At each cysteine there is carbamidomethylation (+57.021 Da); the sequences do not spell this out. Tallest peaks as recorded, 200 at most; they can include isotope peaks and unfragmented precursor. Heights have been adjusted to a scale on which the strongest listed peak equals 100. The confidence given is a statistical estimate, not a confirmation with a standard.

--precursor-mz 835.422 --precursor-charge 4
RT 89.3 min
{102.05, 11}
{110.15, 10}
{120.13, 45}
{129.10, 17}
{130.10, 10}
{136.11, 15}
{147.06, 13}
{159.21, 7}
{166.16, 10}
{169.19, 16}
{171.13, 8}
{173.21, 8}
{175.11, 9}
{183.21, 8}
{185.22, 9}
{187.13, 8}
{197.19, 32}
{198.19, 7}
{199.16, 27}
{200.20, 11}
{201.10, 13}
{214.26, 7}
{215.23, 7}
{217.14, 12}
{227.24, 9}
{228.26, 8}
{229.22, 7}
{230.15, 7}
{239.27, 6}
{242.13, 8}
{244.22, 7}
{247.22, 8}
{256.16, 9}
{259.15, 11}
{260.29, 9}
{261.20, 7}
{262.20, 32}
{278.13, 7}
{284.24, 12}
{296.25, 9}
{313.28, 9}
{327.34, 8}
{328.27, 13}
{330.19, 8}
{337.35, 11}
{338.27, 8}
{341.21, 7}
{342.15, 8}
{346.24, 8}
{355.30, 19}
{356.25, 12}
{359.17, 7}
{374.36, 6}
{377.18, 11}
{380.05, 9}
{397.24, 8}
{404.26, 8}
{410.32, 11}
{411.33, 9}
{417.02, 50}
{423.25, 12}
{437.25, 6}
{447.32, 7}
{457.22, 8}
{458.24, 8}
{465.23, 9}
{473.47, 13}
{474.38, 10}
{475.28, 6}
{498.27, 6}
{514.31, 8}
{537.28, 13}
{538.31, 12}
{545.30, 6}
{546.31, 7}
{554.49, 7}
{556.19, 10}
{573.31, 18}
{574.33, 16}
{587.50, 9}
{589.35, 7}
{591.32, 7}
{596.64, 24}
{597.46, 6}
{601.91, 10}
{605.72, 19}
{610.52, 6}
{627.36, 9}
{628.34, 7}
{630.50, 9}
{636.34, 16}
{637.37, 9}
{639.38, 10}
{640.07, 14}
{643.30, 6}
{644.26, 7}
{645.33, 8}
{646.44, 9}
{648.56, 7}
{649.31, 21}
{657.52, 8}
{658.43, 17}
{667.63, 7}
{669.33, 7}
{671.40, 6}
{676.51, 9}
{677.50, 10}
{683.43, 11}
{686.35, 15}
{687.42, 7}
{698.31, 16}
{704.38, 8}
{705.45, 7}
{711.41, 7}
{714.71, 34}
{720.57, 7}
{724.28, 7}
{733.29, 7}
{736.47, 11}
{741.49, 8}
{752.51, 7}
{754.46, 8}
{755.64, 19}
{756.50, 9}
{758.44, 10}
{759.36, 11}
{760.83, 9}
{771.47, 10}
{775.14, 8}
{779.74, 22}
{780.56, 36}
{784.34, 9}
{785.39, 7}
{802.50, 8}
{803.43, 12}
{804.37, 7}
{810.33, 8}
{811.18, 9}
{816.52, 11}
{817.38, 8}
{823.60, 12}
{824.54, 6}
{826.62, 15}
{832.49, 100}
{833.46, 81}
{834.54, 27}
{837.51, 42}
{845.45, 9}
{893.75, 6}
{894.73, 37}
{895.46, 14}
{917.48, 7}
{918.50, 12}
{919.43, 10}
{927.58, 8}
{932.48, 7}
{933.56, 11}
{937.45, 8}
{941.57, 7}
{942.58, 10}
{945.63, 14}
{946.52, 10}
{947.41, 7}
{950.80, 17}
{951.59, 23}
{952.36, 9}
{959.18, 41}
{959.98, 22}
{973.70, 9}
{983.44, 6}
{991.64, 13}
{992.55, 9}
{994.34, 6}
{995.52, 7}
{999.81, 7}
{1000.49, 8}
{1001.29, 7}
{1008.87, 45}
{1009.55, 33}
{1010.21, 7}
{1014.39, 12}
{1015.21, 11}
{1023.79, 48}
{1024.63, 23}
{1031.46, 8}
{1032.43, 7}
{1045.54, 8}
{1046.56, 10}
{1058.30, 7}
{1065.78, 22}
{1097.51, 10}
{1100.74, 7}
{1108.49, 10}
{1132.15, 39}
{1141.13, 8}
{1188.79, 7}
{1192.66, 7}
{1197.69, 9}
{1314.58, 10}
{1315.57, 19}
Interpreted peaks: 110.15 imm. H, 120.13 imm. F, 136.11 imm. Y, 147.06 y1, 247.22 b2, 346.24 b3, 417.02 y7^2+, 423.25 y3, 447.32 b4, 537.28 y4, 636.34 y5, 671.40 b6, 784.34 b7, 832.49 y7, 837.51 b15^2+, 894.73 b16^2+, 927.58 y8-H2O, 945.63 y8, 946.52 y8 isotope, 1023.79 b18^2+, 1097.51 b19^2+, 1132.15 b20-H2O^2+, 1141.13 b20^2+, 1197.69 b21^2+
Top candidate: VM(ox)VTSHLGRPTEGEYN(deam)EEFSLLPVVNYLK
Posterior probability: 0.70
Alternative assignments: VM(ox)VTSHLGRPTEGEYNEEFSLLPVVNYLK at M+1 [0.15]

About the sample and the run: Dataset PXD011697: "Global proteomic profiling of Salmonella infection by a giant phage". Species of origin: Salmonella phage SPN3US. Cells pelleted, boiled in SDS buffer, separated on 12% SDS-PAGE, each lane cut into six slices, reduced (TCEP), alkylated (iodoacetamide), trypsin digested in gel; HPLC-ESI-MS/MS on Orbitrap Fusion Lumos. Conditions of this sample: material: cells; medium: M9CA medium with glucose. Protein cleavage by trypsin. MS instrument: Orbitrap Fusion Lumos. Fragment masses are of low resolution, good to about 0.5 m/z.